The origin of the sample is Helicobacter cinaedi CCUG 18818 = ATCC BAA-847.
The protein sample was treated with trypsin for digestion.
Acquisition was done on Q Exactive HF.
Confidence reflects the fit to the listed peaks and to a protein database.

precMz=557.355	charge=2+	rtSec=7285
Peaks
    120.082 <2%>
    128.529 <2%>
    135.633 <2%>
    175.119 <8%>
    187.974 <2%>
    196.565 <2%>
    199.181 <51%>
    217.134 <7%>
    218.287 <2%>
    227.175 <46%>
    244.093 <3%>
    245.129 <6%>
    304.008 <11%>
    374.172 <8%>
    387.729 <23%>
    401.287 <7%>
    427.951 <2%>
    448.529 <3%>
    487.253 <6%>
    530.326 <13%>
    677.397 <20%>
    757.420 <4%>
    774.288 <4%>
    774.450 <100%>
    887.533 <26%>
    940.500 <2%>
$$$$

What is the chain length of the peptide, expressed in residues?
Residue count: 9.

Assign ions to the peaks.
774.45 -> y6; 199.18 -> a2; 227.18 -> b2; 887.53 -> y7; 387.73 -> y6++; 677.40 -> y5; 530.33 -> y4; 374.17 -> int PFE; 175.12 -> y1; 401.29 -> y3; 217.13 -> int PF-CO; 245.13 -> int PF; 487.25 -> int LPFE; 757.42 -> y6-NH3; 120.08 -> imm. F

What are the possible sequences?
LLLPFEILR
Estimated confidence: 99%

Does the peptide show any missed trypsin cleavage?
Count: 0.

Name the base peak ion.
That peak, m/z 774.450, is y6: the last 6 residues (PFEILR), charge 1+.

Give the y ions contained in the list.
y1, y3, y4, y5, y6 and y7.